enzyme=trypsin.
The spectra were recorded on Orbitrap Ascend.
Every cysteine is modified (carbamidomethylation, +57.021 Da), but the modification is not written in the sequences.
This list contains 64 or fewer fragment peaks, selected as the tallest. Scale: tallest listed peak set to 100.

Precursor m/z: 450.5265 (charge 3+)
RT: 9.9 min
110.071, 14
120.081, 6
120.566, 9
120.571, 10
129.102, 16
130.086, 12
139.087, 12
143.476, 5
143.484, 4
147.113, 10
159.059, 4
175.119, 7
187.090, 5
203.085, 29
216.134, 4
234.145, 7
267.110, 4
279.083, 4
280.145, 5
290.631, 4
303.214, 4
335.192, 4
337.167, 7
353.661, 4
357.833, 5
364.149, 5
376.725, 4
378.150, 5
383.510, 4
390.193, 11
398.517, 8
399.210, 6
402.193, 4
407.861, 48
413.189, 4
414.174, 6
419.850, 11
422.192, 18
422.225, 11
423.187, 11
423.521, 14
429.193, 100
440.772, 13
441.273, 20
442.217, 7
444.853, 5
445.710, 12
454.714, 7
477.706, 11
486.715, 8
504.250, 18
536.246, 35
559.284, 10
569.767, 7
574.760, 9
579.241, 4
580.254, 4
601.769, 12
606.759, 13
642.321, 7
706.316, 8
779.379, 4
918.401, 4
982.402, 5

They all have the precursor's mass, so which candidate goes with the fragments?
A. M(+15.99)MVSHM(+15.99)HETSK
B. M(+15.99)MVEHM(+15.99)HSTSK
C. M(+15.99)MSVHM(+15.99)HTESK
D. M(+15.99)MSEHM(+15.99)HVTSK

Answer: B (M(+15.99)MVEHM(+15.99)HSTSK).

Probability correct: 90%
Competing matches: MM(+15.99)VEHM(+15.99)HSTSK [10%]
Fragment assignments for the leading candidate: {"110.071": "imm. H", "129.102": "y(1)-H2O", "130.086": "y(1)-NH3", "147.113": "y(1)", "216.134": "y(2)-H2O", "234.145": "y(2)", "279.083": "b(2)", "280.145": "y(5)++", "335.192": "y(3)", "353.661": "y(6)++", "357.833": "y(9)+++", "378.150": "b(3)", "390.193": "y(7)-CH4SO++", "413.189": "y(7)-H2O++", "422.192": "y(7)++", "422.225": "y(4)", "429.193": "precursor-CH4SO+++", "444.853": "precursor-NH3+++", "454.714": "y(8)-CH4SO++", "477.706": "y(8)-H2O++", "486.715": "y(8)++", "504.250": "y(9)-CH4SO++", "536.246": "y(9)++", "559.284": "y(5)", "569.767": "y(10)-CH4SO++", "580.254": "b(5)-CH4SO", "601.769": "y(10)++", "642.321": "y(6)-CH4SO", "706.316": "y(6)", "779.379": "y(7)-CH4SO"}